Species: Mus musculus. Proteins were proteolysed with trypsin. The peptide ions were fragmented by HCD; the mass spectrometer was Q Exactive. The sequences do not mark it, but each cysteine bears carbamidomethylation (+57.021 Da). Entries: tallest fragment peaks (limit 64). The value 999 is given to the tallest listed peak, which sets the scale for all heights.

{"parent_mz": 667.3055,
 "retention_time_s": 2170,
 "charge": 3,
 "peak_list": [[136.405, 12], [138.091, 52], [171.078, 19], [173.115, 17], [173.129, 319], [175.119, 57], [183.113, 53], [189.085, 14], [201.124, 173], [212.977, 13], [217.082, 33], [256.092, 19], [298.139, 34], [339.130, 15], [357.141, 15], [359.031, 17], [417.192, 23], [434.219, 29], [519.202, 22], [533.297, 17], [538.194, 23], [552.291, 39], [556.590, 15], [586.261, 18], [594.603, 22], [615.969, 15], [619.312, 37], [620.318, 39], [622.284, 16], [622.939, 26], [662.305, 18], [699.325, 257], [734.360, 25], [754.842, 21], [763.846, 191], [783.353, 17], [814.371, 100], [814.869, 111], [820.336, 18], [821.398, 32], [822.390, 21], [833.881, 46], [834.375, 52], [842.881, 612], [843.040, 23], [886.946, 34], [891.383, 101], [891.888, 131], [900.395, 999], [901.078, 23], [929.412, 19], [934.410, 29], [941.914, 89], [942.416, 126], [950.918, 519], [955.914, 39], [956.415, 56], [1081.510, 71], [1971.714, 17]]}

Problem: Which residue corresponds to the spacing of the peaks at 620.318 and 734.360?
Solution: That is a gap of 114.042, so it matches asparagine (N) (residue mass 114.043).

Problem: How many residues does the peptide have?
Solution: Number of residues: 17.

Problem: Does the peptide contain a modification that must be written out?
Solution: No.

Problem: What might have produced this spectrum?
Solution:
- VTDGTECRPYSNSVCVR, confident

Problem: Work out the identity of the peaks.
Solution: 173.129 = a2, 175.119 = y1, 183.113 = b2-H2O, 201.124 = b2, 217.082 = int TD, 298.139 = b3-H2O, 417.192 = y3-NH3, 434.219 = y3, 619.312 = y10 2+, 620.318 = y5, 699.325 = y11 2+, 734.360 = y6, 754.842 = y12-H2O 2+, 763.846 = y12 2+, 814.371 = y13 2+, 814.869 = y13 2+ isotope, 821.398 = y7, 833.881 = y14-H2O 2+, 834.375 = y14-NH3 2+, 842.881 = y14 2+, 891.383 = y15-H2O 2+, 891.888 = y15-NH3 2+, 900.395 = y15 2+, 941.914 = y16-H2O 2+, 942.416 = y16-H2O 2+ isotope, 950.918 = y16 2+, 1081.510 = y9